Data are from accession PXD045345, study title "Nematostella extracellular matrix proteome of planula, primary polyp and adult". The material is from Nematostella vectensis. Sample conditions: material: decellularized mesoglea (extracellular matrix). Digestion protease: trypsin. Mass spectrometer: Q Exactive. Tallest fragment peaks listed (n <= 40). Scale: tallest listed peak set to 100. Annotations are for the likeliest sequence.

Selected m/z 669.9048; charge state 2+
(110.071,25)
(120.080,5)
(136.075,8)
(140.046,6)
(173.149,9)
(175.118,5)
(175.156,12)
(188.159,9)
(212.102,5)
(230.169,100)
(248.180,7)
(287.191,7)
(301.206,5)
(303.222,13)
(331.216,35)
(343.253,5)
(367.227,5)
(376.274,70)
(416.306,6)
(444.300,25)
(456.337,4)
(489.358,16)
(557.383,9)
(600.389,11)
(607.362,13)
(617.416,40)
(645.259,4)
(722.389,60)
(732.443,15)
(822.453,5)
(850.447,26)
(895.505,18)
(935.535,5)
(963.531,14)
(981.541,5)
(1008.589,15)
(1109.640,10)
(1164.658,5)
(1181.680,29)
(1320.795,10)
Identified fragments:
376.274  y1
489.358  y2
617.416  y3
732.443  y4
895.505  y5
1008.589  y6
331.216  b1
444.300  b2
607.362  b3
722.389  b4
850.447  b5
963.531  b6
600.389  y3-17
303.222  a1
416.306  a2
822.453  a5
935.535  a6
136.075  immonium Y
230.169  intact tag
Rank 1: [TMT6plex]-TLYDQIK[TMT6plex] [0.85] or [TMT6plex]-TLYDQLK[TMT6plex] [0.15]
The sequence fits with Ile and with Leu.
Modifications: a TMT 6/10/11-plex tag on the N-terminus and a TMT 6/10/11-plex tag on K7; Elemental formula: C56[13C]8H105N11[15N]2O17; Monoisotopic mass: 1337.7960 Da; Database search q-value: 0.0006; Neutral mass: 1337.795 Da; Residues whose order the peaks leave open: none